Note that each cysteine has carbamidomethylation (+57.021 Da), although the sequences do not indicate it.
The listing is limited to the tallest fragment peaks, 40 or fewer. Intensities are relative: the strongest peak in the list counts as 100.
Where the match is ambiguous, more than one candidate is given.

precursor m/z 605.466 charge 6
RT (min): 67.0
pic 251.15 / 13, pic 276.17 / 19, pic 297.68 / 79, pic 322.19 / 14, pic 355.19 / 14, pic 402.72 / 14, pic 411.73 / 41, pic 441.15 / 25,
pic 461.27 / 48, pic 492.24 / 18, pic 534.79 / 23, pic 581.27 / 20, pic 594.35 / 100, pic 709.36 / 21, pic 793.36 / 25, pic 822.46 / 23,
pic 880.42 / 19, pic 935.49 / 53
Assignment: ALHDNFSIKEGLM[+15.9949]TTIHAYTGDQM[+15.9949]VLDGPHRK
Confidence: tentative, 60%
Assignments: 251.15 [internal LH]; 297.68 [y5^2]; 322.19 [b3]; 355.19 [y6^2]; 411.73 [y7^2]; 461.27 [y8^2]; 534.79 [y9^2]; 594.35 [y5]; 822.46 [y7]; 880.42 [b8-H2O]

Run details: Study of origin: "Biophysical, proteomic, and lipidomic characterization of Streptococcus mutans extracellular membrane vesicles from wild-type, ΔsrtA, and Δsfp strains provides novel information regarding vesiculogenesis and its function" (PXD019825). This sample is of Streptococcus mutans serotype C origin. Sample details: material: cytoplasmic membrane; medium: Terleckyj defined medium; genotype: srtA deletion. Protease for the digest: trypsin. Spectra were acquired on Q Exactive HF.